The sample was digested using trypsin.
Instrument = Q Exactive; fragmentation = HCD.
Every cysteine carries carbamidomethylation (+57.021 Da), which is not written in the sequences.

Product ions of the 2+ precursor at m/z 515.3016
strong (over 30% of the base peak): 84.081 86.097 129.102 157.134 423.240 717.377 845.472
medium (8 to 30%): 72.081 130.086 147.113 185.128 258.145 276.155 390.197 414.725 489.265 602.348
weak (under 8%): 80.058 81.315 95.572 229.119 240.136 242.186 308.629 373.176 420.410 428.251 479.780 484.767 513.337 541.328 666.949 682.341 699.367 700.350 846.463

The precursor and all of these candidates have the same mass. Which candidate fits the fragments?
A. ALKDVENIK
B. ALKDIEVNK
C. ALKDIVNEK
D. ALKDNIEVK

Final answer: C, ALKDIVNEK. Counting the matched b and y ions gives 8 for A, 10 for B, 12 for C and 8 for D.

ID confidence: near certain, 99%
Assigned peaks:
  147.113 y1
  276.155 y2
  390.197 y3
  489.265 y4
  602.348 y5
  717.377 y6
  845.472 y7
  423.240 y7++
  479.780 y8++
  185.128 b2
  428.251 b4
  541.328 b5
  129.102 y1-H2O
  130.086 y1-NH3
  258.145 y2-H2O
  373.176 y3-NH3
  699.367 y6-H2O
  700.350 y6-NH3
  414.725 y7-NH3++
  157.134 a2
  513.337 a5
  229.119 int DI
  242.186 int LK
  72.081 imm V
  84.081 imm K-NH3
  86.097 imm L/I